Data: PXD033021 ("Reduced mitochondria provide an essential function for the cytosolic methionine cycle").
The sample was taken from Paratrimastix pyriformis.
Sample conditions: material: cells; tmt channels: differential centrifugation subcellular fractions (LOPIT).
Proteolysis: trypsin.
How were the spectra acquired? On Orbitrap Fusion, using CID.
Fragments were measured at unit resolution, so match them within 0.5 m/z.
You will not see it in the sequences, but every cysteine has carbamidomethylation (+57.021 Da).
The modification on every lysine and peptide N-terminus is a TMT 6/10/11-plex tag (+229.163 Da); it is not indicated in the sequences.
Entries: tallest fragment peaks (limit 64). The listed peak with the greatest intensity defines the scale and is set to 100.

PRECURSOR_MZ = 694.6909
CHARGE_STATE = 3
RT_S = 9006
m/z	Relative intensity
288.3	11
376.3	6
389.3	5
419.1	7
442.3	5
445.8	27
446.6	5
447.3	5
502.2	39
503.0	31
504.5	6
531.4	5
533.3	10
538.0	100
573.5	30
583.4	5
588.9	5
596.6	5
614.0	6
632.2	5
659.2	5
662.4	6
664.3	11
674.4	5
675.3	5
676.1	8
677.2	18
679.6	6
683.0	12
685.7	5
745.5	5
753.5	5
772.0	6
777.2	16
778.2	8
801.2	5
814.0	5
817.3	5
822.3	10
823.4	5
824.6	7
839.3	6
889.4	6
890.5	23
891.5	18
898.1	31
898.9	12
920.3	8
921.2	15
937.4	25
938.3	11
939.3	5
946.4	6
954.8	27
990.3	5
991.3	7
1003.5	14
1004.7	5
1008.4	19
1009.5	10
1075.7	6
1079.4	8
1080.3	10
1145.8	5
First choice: TFGELLLAADECNMLR
Estimated confidence: 99%
Not ruled out: none close
Error: +1.0 ppm
Observed mass: 2081.051 Da
Specificity: one end was not made by the enzyme
Fragment ions: 288.3: y2; 419.1: y3; 445.8: b6++; 502.2: b7++; 533.3: y4; 538.0: b8++; 573.5: b9++; 664.3: b4; 675.3: y5-H2O; 822.3: y6; 890.5: b6; 898.1: b14++; 920.3: y7-NH3; 937.4: y7; 938.3: y7 isotope; 954.8: b15++; 990.3: y8-H2O; 991.3: y8-NH3; 1003.5: b7; 1004.7: b7 isotope; 1008.4: y8; 1009.5: y8 isotope; 1079.4: y9; 1145.8: b9